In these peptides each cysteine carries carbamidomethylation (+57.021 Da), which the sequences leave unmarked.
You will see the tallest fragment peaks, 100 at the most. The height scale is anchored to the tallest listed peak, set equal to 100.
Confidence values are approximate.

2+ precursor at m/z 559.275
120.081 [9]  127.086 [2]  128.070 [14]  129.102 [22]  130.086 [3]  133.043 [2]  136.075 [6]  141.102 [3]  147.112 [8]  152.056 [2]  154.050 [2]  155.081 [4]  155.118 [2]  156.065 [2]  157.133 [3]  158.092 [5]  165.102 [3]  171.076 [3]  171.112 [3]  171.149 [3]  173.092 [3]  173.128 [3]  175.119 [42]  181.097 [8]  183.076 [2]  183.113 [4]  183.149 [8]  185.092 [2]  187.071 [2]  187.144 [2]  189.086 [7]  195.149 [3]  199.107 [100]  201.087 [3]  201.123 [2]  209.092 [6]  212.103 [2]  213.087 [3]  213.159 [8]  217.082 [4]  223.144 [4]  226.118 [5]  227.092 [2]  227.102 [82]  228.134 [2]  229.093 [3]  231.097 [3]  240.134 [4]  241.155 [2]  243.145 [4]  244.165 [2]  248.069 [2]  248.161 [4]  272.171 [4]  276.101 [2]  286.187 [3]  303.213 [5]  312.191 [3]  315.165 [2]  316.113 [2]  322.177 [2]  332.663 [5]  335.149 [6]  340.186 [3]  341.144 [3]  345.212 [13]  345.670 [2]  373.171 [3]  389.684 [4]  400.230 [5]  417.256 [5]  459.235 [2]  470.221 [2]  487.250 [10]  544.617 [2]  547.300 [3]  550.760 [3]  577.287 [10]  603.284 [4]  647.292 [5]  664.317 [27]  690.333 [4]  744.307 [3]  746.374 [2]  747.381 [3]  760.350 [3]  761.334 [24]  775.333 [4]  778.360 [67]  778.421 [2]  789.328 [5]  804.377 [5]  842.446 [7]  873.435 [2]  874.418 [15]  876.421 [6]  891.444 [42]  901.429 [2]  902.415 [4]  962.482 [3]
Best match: (+26.02)-EALNSCNKR
Assignment confidence: 90%
Intensity explained: 64% | Backbone bonds with an ion: 8 of 8 | From protein: Nucleolin (NCL, P19338) | Residues: 538-546 | Precursor neutral mass: 1116.535 Da | Order taken from the database: none
Fragment ions: 199.107: a2, 227.102: b2, 778.360: y6, 891.444: y7, 175.119: y1, 664.317: y5, 761.334: y6-NH3, 874.418: y7-NH3, 128.070: a1, 577.287: y4, 209.092: b2-H2O, 158.092: y1-NH3, 647.292: y5-NH3, 400.230: y3-NH3, 332.663: y5^2+, 417.256: y3, 303.213: y2, 243.145: int. NK, 389.684: y6^2+, 760.350: y6-H2O, 340.186: b3, 550.760: parent-NH3^2+, 286.187: y2-NH3, 312.191: a3, 962.482: y8, 228.134: int. LN, 133.043: immonium C(cam), 248.069: int. SC, 873.435: y7-H2O, 315.165: int. LNS, 322.177: b3-H2O, 156.065: b1

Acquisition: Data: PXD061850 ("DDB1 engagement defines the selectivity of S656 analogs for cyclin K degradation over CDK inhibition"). The sample was taken from Homo sapiens. Sample details: strain: OCI-AML5; material: cells. Protease used: trypsin. Peptides were fragmented with HCD and the spectra were recorded on Q Exactive HF.